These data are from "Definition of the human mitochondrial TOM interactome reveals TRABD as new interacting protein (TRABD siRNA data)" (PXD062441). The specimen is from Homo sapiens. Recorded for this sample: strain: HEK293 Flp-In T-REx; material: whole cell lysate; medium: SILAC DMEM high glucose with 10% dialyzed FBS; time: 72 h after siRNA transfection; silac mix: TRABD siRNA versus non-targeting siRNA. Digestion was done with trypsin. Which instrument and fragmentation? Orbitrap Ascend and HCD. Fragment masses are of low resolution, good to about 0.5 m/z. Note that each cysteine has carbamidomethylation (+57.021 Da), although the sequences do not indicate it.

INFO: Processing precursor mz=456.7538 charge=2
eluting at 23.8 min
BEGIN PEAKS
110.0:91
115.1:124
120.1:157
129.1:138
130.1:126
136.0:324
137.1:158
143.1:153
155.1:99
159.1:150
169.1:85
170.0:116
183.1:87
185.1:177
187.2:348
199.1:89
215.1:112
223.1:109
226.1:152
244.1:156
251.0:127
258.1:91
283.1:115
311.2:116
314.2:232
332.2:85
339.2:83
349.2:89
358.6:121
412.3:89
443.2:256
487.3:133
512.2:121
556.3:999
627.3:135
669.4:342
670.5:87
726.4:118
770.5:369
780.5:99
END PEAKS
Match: AATIIEER(+10.01), probability 99%
Elemental formula: C32[13C]6H67N7[15N]4O14
Error: -2.3 ppm
Intensity explained: 46%
Cleavages seen: 6 of 7
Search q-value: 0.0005
Protein: A-kinase anchor protein 12 (AKAP12, Q02952)
Order not shown by the fragments: none
Fragment matches: 115.1: a2 | 143.1: b2 | 185.1: y1 | 226.1: b3-18 | 244.1: b3 | 314.2: y2 | 339.2: b4-18 | 443.2: y3 | 556.3: y4 | 669.4: y5 | 670.5: y5+i | 770.5: y6